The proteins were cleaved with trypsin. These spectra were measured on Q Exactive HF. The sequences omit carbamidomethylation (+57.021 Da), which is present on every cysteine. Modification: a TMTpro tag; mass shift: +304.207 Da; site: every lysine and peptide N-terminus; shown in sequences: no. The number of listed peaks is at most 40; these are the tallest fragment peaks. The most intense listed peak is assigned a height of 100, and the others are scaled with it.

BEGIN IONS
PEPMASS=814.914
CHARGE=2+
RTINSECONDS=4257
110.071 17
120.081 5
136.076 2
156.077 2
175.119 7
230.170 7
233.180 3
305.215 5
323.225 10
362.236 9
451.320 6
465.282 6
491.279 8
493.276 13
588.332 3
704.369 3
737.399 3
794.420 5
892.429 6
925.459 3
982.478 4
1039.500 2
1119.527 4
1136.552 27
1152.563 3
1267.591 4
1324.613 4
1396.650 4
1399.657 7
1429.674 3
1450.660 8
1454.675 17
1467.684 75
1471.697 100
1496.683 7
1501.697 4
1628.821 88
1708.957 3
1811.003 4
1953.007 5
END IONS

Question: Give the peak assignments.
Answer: {"175.119": "y1 +R", "704.369": "y7", "892.429": "y9 +GM", "1039.500": "y10 +F", "1136.552": "y11 +P", "1267.591": "y12 +M", "362.236": "b1 +G", "493.276": "b2 +M", "737.399": "b4 +PF", "794.420": "b5 +G", "925.459": "b6 +M", "982.478": "b7 +G", "1119.527": "y11-NH3", "465.282": "a2", "1628.821": "p", "120.081": "Imm-F", "305.215": "whole tag"}

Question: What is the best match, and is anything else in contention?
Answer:
* GMPFGMGLGNTSR	99%

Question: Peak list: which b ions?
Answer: b1, b2, b4, b5, b6 and b7.

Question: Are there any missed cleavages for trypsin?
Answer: The peptide contains none.